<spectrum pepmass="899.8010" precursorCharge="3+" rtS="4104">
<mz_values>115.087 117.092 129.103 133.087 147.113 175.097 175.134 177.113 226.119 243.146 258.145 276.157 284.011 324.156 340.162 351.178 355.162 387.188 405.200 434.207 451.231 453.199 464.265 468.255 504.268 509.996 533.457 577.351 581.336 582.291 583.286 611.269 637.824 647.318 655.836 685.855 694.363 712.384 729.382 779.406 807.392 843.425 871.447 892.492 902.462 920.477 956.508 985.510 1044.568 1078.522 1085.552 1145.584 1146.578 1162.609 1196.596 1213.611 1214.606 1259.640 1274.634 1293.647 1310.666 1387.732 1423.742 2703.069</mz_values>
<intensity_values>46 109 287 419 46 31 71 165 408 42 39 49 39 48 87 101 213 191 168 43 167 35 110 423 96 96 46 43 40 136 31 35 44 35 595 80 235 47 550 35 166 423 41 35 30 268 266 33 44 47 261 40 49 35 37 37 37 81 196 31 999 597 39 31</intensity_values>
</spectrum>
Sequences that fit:
1. KNPQPPEETGPVLPQEINPQVEEK (prob. 0.99)
Explained intensity: 76%
Protein's organism: Homo sapiens
Observed mass: 2696.381 Da
Order not shown by the fragments: K1-N2, P3-Q4, P5-G10, P11-V12, P19-Q20
Peaks accounted for: {"1310.666": "y11", "1387.732": "b13", "655.836": "y11++", "729.382": "y6", "468.255": "b4", "843.425": "y7", "226.119": "b2-NH3", "129.103": "y1-H2O", "956.508": "y8", "1085.552": "y9", "694.363": "b13++", "355.162": "int PQE", "1274.634": "b12", "387.188": "y3-H2O", "405.200": "y3", "451.231": "b4-NH3", "582.291": "int PQEIN", "504.268": "y4", "340.162": "int NPQ", "685.855": "b13-NH3++", "276.157": "y2", "324.156": "int PPE", "712.384": "y12++", "1078.522": "b10", "147.113": "y1", "637.824": "b12++", "243.146": "b2", "871.447": "b16++", "1423.742": "y12", "258.145": "y2-H2O", "1214.606": "y10 M+1", "1213.611": "y10", "647.318": "y11-NH3++", "453.199": "int PPEE", "611.269": "int PPEETG", "1293.647": "y11-NH3"}

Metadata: Sample species: Homo sapiens. Peptides were generated by digestion with trypsin. The spectra were recorded with HCD fragmentation.